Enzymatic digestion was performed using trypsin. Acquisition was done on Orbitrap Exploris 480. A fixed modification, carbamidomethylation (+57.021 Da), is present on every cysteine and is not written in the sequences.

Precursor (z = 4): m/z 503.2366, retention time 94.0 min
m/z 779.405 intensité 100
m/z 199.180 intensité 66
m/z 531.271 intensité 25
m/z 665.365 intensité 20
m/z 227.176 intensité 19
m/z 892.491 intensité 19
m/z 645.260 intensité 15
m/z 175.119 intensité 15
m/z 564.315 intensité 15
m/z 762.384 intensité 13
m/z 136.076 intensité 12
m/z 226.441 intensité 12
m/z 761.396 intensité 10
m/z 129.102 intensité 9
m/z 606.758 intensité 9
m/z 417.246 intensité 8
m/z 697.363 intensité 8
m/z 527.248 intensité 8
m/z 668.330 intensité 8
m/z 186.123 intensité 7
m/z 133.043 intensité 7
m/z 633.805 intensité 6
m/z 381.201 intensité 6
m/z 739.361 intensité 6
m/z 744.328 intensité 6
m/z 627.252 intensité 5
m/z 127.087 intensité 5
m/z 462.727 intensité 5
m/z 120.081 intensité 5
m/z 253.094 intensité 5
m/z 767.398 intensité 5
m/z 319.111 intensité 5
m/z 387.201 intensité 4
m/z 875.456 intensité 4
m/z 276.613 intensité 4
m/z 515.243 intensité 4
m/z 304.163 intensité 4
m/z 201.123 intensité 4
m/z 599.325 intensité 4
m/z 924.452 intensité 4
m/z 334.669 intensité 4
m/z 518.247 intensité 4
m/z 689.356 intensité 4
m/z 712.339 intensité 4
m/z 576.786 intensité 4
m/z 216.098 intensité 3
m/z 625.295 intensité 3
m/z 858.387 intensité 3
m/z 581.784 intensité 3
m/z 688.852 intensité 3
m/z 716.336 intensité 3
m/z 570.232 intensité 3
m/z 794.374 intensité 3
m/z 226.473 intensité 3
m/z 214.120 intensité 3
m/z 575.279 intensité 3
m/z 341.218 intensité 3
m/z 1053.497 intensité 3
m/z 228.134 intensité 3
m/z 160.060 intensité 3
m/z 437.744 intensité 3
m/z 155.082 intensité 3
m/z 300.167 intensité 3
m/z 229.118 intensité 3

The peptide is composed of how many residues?
Its length is 18 residues.

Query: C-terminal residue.
Arginine (R)

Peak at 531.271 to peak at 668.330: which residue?
gap=137.059; residue=histidine (H); residue mass=137.059

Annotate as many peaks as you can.
175.119,y1+ +R
531.271,y4+ +PCV
668.330,y5+ +H
334.669,y5++
739.361,y6+ +A
924.452,y8+ +NA
462.727,y8++
1053.497,y9+ +E
527.248,y9++
576.786,y10++ +V
633.805,y11++ +N
253.094,b2+ +HD
645.260,b6+
744.328,b7+ +V
858.387,b8+ +N
518.247,y9-H2O++
625.295,y11-NH3++
570.232,b5-H2O+
627.252,b6-H2O+
716.336,a7+
120.081,immonium F
133.043,immonium C(cam)

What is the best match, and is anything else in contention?
HDFTSGVNVENAAHPCVR, 99%

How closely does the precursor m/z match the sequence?
The theoretical m/z is 503.2366, which gives an error of 0.0 ppm.